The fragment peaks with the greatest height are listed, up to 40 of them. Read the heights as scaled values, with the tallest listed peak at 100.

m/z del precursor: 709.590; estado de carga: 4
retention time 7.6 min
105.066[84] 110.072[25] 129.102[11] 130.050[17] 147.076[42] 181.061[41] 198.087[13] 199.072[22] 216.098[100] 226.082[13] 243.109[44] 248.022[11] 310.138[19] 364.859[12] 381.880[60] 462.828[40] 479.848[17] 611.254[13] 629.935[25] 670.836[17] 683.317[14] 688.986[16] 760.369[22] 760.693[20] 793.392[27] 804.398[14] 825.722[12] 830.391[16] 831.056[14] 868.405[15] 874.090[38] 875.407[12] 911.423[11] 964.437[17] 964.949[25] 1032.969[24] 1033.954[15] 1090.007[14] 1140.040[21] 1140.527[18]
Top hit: SQNQVTIHSQDQEHGHKENKISYQ, probable
Mods: none; Calculated monoisotopic mass: 2834.3332 Da; Intensity explained: 48%; Bonds covered: 8 of 23; Source protein: Semenogelin-2 (SEMG2, Q02383); Species: Homo sapiens; Precursor neutral mass: 2834.331 Da; Residues the ladder does not order: S1-Q2, N3-Q4, T6-I7, S9-E13, H14-S22
Ion assignments: 147.08 y1; 310.14 y2; 670.84 y11++; 964.44 y16++; 1032.97 y17++; 688.99 y17+++; 1140.04 y19++; 760.37 y19+++; 793.39 y20+++; 874.09 y22+++; 216.10 b2; 130.05 y1-NH3; 198.09 b2-H2O; 199.07 b2-NH3; 1033.95 b18-NH3++; 243.11 int(QN); 110.07 imm H

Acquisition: The sample comes from Homo sapiens. Sample details: material: ejaculated spermatozoa. How were the ions fragmented? By HCD.